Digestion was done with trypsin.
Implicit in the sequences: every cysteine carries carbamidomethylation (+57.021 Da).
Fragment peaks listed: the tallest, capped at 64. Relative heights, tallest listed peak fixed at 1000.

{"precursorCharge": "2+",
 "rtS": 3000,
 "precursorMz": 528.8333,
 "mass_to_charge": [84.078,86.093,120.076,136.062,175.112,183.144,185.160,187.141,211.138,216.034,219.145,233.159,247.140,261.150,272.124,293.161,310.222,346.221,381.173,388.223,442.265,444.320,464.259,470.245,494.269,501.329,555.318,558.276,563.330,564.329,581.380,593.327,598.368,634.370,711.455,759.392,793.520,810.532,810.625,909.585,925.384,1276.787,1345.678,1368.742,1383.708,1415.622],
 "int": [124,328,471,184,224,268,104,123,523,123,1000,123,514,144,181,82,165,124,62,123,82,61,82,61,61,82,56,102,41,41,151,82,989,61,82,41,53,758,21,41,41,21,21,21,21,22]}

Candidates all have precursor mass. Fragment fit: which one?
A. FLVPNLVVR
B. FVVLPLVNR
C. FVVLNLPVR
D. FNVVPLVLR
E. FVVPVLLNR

Answer: B
Looking at matched b and y ions, we get 3 for A, 9 for B, 7 for C, 2 for D and 6 for E.

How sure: high, 99%
Interpreted peaks: {"y1": 175.112, "y3": 388.223, "y4": 501.329, "y5": 598.368, "y6": 711.455, "y7": 810.532, "y8": 909.585, "b2": 247.140, "b3": 346.221, "y7-NH3": 793.520, "a1": 120.076, "a2": 219.145}